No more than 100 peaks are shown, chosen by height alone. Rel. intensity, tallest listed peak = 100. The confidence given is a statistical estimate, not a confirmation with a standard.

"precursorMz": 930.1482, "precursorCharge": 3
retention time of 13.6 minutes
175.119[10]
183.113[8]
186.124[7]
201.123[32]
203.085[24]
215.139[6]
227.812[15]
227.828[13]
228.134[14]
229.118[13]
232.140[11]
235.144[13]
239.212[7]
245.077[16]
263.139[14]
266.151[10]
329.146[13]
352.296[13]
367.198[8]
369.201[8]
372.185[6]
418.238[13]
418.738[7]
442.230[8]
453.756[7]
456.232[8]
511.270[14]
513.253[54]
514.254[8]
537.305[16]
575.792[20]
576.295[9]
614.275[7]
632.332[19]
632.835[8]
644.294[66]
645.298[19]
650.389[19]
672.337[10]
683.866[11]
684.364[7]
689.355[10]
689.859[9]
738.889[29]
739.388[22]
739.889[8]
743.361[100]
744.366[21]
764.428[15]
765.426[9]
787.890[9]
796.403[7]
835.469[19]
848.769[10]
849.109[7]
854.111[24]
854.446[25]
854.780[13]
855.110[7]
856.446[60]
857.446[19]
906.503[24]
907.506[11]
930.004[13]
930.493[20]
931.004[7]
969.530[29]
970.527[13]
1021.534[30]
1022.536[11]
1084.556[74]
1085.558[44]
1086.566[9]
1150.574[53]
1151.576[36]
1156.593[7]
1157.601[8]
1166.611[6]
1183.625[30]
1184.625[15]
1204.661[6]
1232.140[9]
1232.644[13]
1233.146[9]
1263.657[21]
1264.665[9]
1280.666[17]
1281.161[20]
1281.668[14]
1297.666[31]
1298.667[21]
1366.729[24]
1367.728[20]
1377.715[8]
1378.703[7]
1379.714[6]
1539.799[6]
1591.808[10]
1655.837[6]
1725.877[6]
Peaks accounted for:
175.119: y1
201.123: a2
228.134: internal LN
229.118: b2
232.140: y2
245.077: internal DE
266.151: internal PPA
329.146: internal NVD
367.198: internal PPAT
369.201: y3
372.185: y7(2+)
442.230: internal LNVD
456.232: y4
513.253: y5
514.254: y5 isotope
537.305: internal PPATGI
644.294: y6
645.298: y6 isotope
743.361: y7
744.366: y7 isotope
854.111: y25(3+)
854.446: y25(3+) isotope
854.780: y25(3+) 2nd isotope
855.110: y25(3+) 3rd isotope
856.446: y8
857.446: y8 isotope
969.530: y9
970.527: y9 isotope
1084.556: y10
1085.558: y10 isotope
1086.566: y10 2nd isotope
1183.625: y11
1184.625: y11 isotope
1232.140: y24(2+)
1232.644: y24(2+) isotope
1233.146: y24(2+) 2nd isotope
1280.666: y25(2+)
1281.161: y25(2+) isotope
1281.668: y25(2+) 2nd isotope
1297.666: y12
1298.667: y12 isotope
1539.799: y14
Interpretation: EVPPATGILNAADELNVDLIVMGSHGR, high, 99%
PTMs: none | Formula: C120H198N34O40S | Monoisotopic mass: 2787.4225 Da | Share of listed intensity explained: 55% | Bonds covered: 15 of 26 | Precursor neutral mass: 2787.423 Da | Order not fixed by the main ion series: E1-V2, P4-D13, E14-L15

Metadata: Proteolysis was carried out with trypsin. The measurements were made on Orbitrap Exploris 240.